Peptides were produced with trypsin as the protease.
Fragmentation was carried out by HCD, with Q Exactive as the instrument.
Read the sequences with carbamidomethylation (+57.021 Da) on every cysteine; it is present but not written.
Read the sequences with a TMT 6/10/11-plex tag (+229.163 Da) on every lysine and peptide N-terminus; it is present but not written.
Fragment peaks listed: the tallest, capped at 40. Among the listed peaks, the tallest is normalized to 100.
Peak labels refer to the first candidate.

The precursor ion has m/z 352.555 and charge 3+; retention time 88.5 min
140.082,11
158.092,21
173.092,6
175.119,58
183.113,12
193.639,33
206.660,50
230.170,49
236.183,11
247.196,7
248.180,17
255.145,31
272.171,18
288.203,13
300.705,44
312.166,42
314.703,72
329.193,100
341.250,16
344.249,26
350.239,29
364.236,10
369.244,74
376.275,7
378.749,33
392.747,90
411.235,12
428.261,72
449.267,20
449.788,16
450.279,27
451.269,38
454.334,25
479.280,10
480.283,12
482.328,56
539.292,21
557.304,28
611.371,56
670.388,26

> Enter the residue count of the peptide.
Residue count: 7.

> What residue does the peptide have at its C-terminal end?
It is arginine (R).

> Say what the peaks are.
329.19 y3
392.75 b5++
175.12 y1
482.33 b2-NH3
230.17 intact tag
312.17 y3-NH3
193.64 b1++
255.15 y2-NH3
557.30 y5
670.39 y6
158.09 y1-NH3
539.29 y5-H2O
272.17 y2
364.24 b4++

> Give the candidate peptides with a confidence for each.
RLLDGPR
Confidence in the match: 99%

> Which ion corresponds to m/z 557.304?
The m/z 557.304 peak is y5, meaning the last 5 residues (LDGPR), charge 1+.

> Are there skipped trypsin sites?
Missed cleavage count: 1; located after R1.